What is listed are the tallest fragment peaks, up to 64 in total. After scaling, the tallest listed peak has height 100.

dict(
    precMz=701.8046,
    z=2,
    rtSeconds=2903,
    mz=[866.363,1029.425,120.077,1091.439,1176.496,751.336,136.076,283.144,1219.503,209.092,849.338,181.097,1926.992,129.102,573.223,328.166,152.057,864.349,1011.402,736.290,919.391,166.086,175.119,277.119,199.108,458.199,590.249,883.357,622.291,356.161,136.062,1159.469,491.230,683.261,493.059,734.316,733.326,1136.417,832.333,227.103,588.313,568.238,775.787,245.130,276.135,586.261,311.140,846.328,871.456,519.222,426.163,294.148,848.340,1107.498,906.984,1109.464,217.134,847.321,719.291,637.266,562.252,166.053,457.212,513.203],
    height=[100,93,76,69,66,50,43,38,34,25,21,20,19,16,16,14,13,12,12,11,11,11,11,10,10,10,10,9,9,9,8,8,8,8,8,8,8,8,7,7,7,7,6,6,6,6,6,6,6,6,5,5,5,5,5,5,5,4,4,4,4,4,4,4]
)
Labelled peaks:
136.076: imm Y
166.086: y1
199.108: a2
209.092: b2-H2O
217.134: int. PF-CO
227.103: b2
245.130: int. PF
276.135: y2-H2O
277.119: y2-NH3
283.144: int. FY-CO
294.148: y2
311.140: int. FY
356.161: b3-H2O
426.163: int. FYD
457.212: int. RGDQ
458.199: int. DERG
519.222: b4-H2O
622.291: y5
733.326: y6-H2O
734.316: y6-NH3
751.336: y6
849.338: y7-NH3
866.363: y7
919.391: b7-H2O
1029.425: y8
1091.439: b9-H2O
1159.469: y9-NH3
1176.496: y9
1219.503: b10-H2O
Putative IDs:
1. EPFYDERGDQF: 99%
Cleavages seen: 7 of 10
Protein: Calcium/calmodulin-dependent protein kinase type IV (CAMK4, Q16566)
Position in protein: 239-249
Protein's organism: Homo sapiens

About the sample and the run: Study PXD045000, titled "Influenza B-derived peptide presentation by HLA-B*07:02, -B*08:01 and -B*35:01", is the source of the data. Sample: Homo sapiens. Conditions of this sample: strain: C1R.B*35:01; material: B-lymphoblastoid cells; genotype: transfected with HLA-B*35:01; treatment: uninfected; extract: HLA class I peptides immunopurified with W6/32 antibody; fraction: pool 9. Take into account that no protease digestion was applied to these peptides. Instrument for these spectra: Q Exactive.